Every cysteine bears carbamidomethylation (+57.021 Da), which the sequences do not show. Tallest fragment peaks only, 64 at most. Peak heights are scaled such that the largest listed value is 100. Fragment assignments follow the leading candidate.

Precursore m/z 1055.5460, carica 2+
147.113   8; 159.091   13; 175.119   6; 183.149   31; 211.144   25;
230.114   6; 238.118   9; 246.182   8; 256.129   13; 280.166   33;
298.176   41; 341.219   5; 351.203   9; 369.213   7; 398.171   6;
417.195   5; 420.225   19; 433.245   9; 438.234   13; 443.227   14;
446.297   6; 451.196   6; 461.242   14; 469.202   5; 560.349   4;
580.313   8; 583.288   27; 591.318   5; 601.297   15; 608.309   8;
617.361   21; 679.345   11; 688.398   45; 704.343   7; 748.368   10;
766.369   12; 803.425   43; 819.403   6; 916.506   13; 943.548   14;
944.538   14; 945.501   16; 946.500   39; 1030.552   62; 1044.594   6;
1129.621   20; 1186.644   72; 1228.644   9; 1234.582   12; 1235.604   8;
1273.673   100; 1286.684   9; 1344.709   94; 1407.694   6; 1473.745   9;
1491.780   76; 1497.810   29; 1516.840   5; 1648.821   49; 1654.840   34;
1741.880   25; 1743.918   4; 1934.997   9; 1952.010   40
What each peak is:
y13: 1273.673
y14: 1344.709
y15: 1491.780
y12: 1186.644
y10: 1030.552
y7: 688.398
y8: 803.425
internal-PLS: 298.176
y19: 1952.010
y16: 1654.840
internal-PLS-H2O: 280.166
internal-PL-CO: 183.149
y17: 1741.880
internal-PL: 211.144
y6: 617.361
y11: 1129.621
b6-H2O: 601.297
internal-PLSY: 461.242
y9: 916.506
b3: 256.129
b5-H2O: 438.234
b7: 766.369
internal-PLSYFA: 679.345
b7-H2O: 748.368
y19-NH3: 1934.997
b3-H2O: 238.118
b4-H2O: 351.203
y2: 246.182
y1: 147.113
internal-PLSYF: 608.309
b4: 369.213
y4: 446.297
internal-SYF: 398.171
b8-H2O: 819.403
a4: 341.219
Assignment: SAPLSYFASGVNIDAGNSLVK
Certainty: very high
Alternative assignments: -
Elemental formula: C94H148N24O31 | Monoisotopic mass: 2109.0742 Da | Mass error: +1.5 ppm | Explained intensity: 72% | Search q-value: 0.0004 | Protein's organism: Nematostella vectensis | Order not fixed by the main ion series: S1-A2, G16-N17, S18-L19

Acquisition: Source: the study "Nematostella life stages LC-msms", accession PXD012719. In terms of species, the sample is from Nematostella vectensis. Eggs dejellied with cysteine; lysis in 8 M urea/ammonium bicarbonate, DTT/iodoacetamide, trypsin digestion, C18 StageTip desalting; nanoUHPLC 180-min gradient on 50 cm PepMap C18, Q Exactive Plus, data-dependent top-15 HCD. Digestion protease: trypsin. Charge deconvolution was applied to those fragments whose charge was readable.